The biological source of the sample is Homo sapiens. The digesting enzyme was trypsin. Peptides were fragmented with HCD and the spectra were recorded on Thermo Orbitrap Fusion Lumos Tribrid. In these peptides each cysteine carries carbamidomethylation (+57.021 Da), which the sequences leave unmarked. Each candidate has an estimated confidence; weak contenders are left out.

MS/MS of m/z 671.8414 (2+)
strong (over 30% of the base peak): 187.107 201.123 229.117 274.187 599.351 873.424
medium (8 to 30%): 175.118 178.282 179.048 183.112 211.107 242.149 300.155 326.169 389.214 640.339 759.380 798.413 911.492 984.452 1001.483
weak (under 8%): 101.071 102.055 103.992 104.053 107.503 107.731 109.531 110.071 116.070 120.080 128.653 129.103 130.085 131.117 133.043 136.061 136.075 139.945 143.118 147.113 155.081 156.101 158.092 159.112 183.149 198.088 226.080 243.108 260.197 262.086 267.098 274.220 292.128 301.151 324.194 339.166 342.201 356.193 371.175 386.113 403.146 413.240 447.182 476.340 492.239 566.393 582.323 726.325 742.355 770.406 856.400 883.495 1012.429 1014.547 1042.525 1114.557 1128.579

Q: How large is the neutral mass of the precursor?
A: It comes to 1341.668 Da, via (m/z − 1.00728) × 2.

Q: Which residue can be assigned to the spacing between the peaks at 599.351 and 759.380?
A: The gap amounts to 160.029; the matching residue is cysteine (C) with carbamidomethylation at residue mass 160.031.

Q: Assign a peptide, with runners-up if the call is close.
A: EVIQNCPIDVR, 99%

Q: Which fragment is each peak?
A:
101.071: immonium Q
102.055: a(1)
133.043: immonium C(cam)
158.092: y(1)-NH3
175.118: y(1)
201.123: a(2)
211.107: b(2)-H2O
229.117: b(2)
242.149: int(IQ)
243.108: int(QN)
274.187: y(2)
324.194: b(3)-H2O
326.169: int(PID)
342.201: b(3)
356.193: int(IQN)
371.175: int(CPI)
389.214: y(3)
492.239: y(8)-H2O²⁺
582.323: y(5)-NH3
599.351: y(5)
726.325: b(6)-H2O
742.355: y(6)-NH3
759.380: y(6)
856.400: y(7)-NH3
873.424: y(7)
984.452: y(8)-NH3
1001.483: y(8)
1114.557: y(9)

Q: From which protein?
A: Actin-related protein 3C (ACTR3C, Q9C0K3), residues 173 to 183; it is shared, with other genes numbering 2.